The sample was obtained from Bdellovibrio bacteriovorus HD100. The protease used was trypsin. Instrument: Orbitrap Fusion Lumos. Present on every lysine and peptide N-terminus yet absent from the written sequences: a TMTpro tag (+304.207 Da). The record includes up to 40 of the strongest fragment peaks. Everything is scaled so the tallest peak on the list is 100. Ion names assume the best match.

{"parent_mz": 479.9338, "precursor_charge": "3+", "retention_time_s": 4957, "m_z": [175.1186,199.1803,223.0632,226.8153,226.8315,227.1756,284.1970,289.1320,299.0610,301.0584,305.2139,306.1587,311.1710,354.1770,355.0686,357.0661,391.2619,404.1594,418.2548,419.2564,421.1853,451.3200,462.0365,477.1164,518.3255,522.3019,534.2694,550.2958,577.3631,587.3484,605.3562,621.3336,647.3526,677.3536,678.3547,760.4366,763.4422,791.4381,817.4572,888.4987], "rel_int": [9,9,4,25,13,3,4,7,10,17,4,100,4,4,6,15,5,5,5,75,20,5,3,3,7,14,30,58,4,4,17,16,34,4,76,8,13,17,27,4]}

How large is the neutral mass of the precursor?
Result 1436.780 Da; calc: (m/z − 1.00728) × 3.

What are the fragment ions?
175.1186 = y1, 306.1587 = y2, 421.1853 = y3, 534.2694 = y4, 647.3526 = y5, 760.4366 = y6, 817.4572 = y7, 888.4987 = y8, 419.2564 = b1, 550.2958 = b2, 621.3336 = b3, 678.3547 = b4, 791.4381 = b5, 289.1320 = y2-NH3, 404.1594 = y3-NH3, 391.2619 = a1, 522.3019 = a2, 763.4422 = a5, 199.1803 = internal LL-CO, 227.1756 = internal LL, 284.1970 = internal GLL, 305.2139 = cleaved tag

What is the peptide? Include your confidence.
NMAGLLIDMR, probability 0.99

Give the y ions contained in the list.
y1, y2, y3, y4, y5, y6, y7 and y8.

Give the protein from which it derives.
Carboxyl-terminal protease (ctpA, Q6MRC0), residues 229 to 238.

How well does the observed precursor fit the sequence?
-0.6 ppm, based on a calculated m/z of 479.9341.

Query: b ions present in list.
b1, b2, b3, b4 and b5.